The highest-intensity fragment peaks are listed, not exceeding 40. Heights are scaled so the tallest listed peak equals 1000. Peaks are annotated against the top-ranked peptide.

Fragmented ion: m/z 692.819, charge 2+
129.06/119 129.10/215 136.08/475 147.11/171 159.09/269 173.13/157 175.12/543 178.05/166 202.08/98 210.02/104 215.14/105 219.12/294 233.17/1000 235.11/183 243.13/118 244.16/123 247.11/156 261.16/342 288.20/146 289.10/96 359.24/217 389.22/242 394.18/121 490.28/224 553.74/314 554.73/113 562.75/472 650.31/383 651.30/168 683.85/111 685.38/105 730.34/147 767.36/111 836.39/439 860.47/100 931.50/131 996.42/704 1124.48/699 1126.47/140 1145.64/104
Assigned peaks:
* 175.12 = y1 +R
* 288.20 = y2 +I
* 359.24 = y3 +A
* 490.28 = y4 +M
* 650.31 = y5 +C[Carbamidomethyl]
* 836.39 = y6 +W
* 996.42 = y7 +C[Carbamidomethyl]
* 1124.48 = y8 +Q
* 562.75 = y8^2+
* 261.16 = b2 +FI
* 389.22 = b3 +Q
* 233.17 = a2
* 289.10 = int. QC[Carbamidomethyl]
* 159.09 = immonium W
Suggested sequence: FIQC[Carbamidomethyl]WC[Carbamidomethyl]MAIR
Estimated confidence: 99%
Modifications: carbamidomethylation on C4 and carbamidomethylation on C6; Calculated mass: 1383.6250 Da; Explained intensity: 58%; Cleavages seen: 8 of 9; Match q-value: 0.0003; Protein: Transportin (tnpo, Q55CQ7); Species: Dictyostelium discoideum; Stretches of unproven order: F1-I2

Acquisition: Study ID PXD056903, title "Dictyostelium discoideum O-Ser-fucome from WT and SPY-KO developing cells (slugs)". This sample is of Dictyostelium discoideum origin. Experimental condition: strain: AX3; genotype: wild type; treatment: immunoprecipitation with anti-O-Ser-fucose antibody; extract: anti-FOS immunoprecipitate. Enzyme used for proteolysis: trypsin. Mass spectrometer: Q Exactive Plus. Fragmentation method: HCD.